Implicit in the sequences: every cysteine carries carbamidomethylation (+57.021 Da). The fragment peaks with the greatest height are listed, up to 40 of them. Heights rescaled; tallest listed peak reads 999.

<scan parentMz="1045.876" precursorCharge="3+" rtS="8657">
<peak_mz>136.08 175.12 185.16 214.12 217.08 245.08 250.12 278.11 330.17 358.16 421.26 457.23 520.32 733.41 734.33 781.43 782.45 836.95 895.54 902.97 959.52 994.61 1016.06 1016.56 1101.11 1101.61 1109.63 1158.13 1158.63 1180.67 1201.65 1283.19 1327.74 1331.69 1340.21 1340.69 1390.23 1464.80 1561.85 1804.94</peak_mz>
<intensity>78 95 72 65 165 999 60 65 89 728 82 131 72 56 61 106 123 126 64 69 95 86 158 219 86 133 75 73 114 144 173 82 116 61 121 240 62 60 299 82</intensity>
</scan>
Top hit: DELVNYSNGILLDQPHFADVIYVVFVR, 0.99
Bond coverage: 21 of 26; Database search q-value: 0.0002; Measured neutral mass: 3134.606 Da; Residues whose order the peaks leave open: D1-E2, G9-I10, D13-Q14, Y22-V23, F25-V26
Fragment matches: b2 (245.08), b3 (358.16), y13 (1561.85), y17++ 13C (1016.56), y21++ (1201.65), a2 (217.08), y17++ (1016.06), y10 (1180.67), y19++ 13C (1101.61), b4 (457.23), y14-NH3++ (836.95), y6 (782.45), y23++ (1340.21), y11 (1327.74), y20++ 13C (1158.63), y13++ (781.43), y1 (175.12), y16++ (959.52), a3 (330.17), y19++ (1101.11), y8 (994.61), y22++ (1283.19), y3 (421.26), y15 (1804.94), imm(Y) (136.08), y9 (1109.63), y20++ (1158.13), y4 (520.32), y15++ (902.97), int NY (278.11), int VN (214.12), y7 (895.54), b6 (734.33), b12 (1331.69), y12 (1464.80), int NY-CO (250.12)

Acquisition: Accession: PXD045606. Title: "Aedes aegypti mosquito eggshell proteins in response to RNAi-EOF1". Organism: Aedes aegypti aegypti. The enzyme used for digestion was trypsin. The data come from Q Exactive Plus.